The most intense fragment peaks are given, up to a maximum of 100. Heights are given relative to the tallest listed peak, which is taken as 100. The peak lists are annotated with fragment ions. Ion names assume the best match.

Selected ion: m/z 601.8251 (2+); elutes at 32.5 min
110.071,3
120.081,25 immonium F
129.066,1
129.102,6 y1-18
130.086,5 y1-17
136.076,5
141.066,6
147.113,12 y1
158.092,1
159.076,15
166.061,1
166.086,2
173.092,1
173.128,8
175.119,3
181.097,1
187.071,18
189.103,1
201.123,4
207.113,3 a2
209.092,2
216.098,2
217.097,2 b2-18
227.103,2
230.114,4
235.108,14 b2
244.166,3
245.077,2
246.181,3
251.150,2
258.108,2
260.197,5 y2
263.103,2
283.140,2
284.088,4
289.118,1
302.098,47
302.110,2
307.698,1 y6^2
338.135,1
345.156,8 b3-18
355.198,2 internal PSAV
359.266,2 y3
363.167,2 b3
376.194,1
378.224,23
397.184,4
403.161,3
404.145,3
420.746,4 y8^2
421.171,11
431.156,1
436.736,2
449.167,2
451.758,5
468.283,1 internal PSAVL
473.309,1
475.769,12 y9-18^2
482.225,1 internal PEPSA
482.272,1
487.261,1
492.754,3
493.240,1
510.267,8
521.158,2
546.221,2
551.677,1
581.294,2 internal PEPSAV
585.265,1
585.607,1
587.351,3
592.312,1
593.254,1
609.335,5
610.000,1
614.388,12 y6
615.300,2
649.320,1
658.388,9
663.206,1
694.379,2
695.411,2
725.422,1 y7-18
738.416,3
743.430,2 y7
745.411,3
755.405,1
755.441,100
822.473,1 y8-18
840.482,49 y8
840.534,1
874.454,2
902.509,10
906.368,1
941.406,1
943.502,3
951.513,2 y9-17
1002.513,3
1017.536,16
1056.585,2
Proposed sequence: FSQPEPSAVLK 0.99
Elemental formula: C55H87N13O17 | Monoisotopic mass: 1201.6343 Da | Matched intensity: 30% | Cleavages seen: 7 of 10 | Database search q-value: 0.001 | Neutral mass: 1201.636 Da
Likely co-fragmented peptide: GEDFPANNIVK, 2+, precursor 602.30. Ions: 187.07 (b2) | 246.18 (y2) | 302.10 (b3) | 449.17 (b4) | 473.31 (y4) | 546.22 (b5) | 587.35 (y5) | 658.39 (y6) | 755.44 (y7) | 902.51 (y8) | 1017.54 (y9)

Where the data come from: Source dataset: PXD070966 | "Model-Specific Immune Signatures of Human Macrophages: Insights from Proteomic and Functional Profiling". Sample: Homo sapiens. Proteins were digested with trypsin. Fragmentation by HCD; spectra measured on Orbitrap Exploris 480.